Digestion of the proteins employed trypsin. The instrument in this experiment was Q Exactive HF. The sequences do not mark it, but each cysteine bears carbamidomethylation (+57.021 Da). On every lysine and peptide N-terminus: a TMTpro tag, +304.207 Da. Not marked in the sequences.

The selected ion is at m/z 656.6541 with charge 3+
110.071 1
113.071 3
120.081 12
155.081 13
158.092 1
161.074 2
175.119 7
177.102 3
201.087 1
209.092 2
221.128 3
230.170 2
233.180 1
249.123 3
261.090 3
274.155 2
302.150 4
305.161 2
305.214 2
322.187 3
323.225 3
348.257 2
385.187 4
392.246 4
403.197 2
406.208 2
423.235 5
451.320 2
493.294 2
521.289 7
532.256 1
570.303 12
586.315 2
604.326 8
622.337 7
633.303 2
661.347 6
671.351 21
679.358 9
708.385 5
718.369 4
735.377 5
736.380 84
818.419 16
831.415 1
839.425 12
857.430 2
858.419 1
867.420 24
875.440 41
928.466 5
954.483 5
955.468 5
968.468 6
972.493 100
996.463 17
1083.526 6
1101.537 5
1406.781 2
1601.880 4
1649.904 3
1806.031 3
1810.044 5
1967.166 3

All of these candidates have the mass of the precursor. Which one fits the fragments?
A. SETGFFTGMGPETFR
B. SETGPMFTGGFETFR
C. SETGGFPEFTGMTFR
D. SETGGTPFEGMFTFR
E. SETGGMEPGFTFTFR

SETGGMEPGFTFTFR, choice E. Per candidate, the matched b and y ions number 7 for A, 7 for B, 8 for C, 9 for D and 16 for E.

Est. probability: 99%
Peak assignments:
972.493 → y8
736.380 → b5
875.440 → y7
867.420 → b6
671.351 → y5
996.463 → b7
818.419 → y6
155.081 → int(PG)
839.425 → a6
120.081 → imm. F
570.303 → y4
679.358 → b4
604.326 → b3-H2O
521.289 → b2
622.337 → b3
175.119 → y1
661.347 → b4-H2O
1083.526 → y9-H2O
968.468 → a7
1101.537 → y9
708.385 → a5
954.483 → y8-H2O
955.468 → y8-NH3
423.235 → y3
718.369 → b5-H2O
302.150 → int(PGF)
392.246 → b1
261.090 → int(ME)
249.123 → int(FT)
322.187 → y2
221.128 → int(FT-CO)
305.214 → cleaved tag
857.430 → y7-H2O
406.208 → y3-NH3
305.161 → y2-NH3
403.197 → int(PGFT)
493.294 → a2
158.092 → y1-NH3
858.419 → y7-NH3